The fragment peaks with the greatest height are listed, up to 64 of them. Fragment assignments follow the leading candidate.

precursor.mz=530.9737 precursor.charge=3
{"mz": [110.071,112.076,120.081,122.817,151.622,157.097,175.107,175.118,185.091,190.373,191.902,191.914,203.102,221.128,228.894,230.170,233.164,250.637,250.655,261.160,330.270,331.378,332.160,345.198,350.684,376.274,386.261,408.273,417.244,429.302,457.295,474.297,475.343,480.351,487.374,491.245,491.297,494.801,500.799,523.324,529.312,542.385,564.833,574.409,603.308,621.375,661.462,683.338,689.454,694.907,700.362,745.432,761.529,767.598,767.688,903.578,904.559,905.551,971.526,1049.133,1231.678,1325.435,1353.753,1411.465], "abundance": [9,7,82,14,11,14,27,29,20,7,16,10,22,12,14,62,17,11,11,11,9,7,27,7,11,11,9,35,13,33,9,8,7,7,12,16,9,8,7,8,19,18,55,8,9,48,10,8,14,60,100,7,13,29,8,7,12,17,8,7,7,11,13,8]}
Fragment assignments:
  175.118 y1 +R
  417.244 y3 +IE
  603.308 y5 +GE
  700.362 y6 +P
  350.684 y6++
  529.312 y7++ +K[TMT6plex]
  564.833 y8++ +A
  621.375 y9++ +L
  694.907 y10++ +F
  745.432 y11++ +T
  203.102 b2 +TT
  494.801 b7++
  683.338 y6-NH3
  185.091 b2-H2O
  332.160 b3-H2O
  175.107 a2
  233.164 int FL-CO
  261.160 int FL
  429.302 int AK[TMT6plex]
  542.385 int LAK[TMT6plex]
  689.454 int FLAK[TMT6plex]
  120.081 immonium F
  230.170 intact tag
Interpretation: TTFLAK[TMT6plex]PGEIER
Reliability: 99%
PTMs: a TMT 6/10/11-plex tag on K6
Monoisotopic mass: 1589.8980 Da
Share of listed intensity explained: 61%
Organism: Lacticaseibacillus rhamnosus
Neutral mass: 1589.899 Da

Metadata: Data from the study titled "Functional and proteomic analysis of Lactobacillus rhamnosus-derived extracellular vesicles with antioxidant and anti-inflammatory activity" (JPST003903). The biological material was derived from Lacticaseibacillus rhamnosus. enzyme=trypsin. The fragmentation method was HCD.